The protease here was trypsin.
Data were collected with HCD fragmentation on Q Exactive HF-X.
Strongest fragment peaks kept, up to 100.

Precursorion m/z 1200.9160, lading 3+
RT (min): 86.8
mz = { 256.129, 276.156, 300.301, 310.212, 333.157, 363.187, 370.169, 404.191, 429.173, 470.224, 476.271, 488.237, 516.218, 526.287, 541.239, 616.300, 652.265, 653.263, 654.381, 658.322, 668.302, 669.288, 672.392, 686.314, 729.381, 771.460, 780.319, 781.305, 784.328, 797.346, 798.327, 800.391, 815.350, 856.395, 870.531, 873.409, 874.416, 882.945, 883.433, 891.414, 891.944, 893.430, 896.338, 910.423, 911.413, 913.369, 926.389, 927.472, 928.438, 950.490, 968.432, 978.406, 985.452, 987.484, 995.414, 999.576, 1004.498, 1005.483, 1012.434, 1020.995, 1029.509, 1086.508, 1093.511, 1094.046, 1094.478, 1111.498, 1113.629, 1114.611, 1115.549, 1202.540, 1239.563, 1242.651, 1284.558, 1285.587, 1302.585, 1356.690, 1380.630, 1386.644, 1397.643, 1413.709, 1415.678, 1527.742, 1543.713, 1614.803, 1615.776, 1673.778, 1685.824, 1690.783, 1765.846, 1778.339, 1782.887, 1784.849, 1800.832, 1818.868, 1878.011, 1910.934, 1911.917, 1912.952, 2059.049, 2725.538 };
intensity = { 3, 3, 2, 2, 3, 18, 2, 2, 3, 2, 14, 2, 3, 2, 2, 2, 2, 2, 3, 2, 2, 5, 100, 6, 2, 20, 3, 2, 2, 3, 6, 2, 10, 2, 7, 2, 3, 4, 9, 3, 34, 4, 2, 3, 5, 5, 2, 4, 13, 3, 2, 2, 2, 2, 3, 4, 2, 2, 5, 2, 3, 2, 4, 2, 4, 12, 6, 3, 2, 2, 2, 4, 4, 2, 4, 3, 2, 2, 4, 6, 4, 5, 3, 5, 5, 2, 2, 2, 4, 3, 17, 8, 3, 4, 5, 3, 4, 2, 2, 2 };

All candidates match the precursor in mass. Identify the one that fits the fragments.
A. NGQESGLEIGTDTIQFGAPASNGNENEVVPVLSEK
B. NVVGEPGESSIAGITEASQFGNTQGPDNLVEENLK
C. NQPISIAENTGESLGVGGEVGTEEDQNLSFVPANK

NGQESGLEIGTDTIQFGAPASNGNENEVVPVLSEK, choice A.

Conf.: 99%
Identified fragments:
256.129 → int(PAS)
276.156 → y2
310.212 → int(PVL)
333.157 → int(QFG)
363.187 → y3
404.191 → int(QFGA)
429.173 → b4
476.271 → y4
526.287 → int(PVLSE)
541.239 → int(PASNGN)
654.381 → y6-H2O
668.302 → b7-H2O
669.288 → b7-NH3
672.392 → y6
686.314 → b7
771.460 → y7
797.346 → b8-H2O
798.327 → b8-NH3
815.350 → b8
870.531 → y8
882.945 → y17-H2O^2+
883.433 → y17-NH3^2+
891.944 → y17^2+
910.423 → b9-H2O
911.413 → b9-NH3
927.472 → y18^2+
928.438 → b9
968.432 → b10-NH3
985.452 → b10
999.576 → y9
1020.995 → y20-NH3^2+
1029.509 → y20^2+
1086.508 → b11
1113.629 → y10
1242.651 → y11
1284.558 → b13-H2O
1302.585 → b13
1356.690 → y12
1397.643 → b14-H2O
1413.709 → y13
1415.678 → b14
1527.742 → y14
1543.713 → b15
1614.803 → y15
1673.778 → b16-NH3
1685.824 → y16
1690.783 → b16
1765.846 → y17-NH3
1782.887 → y17
1800.832 → b18-H2O
1818.868 → b18
1910.934 → y19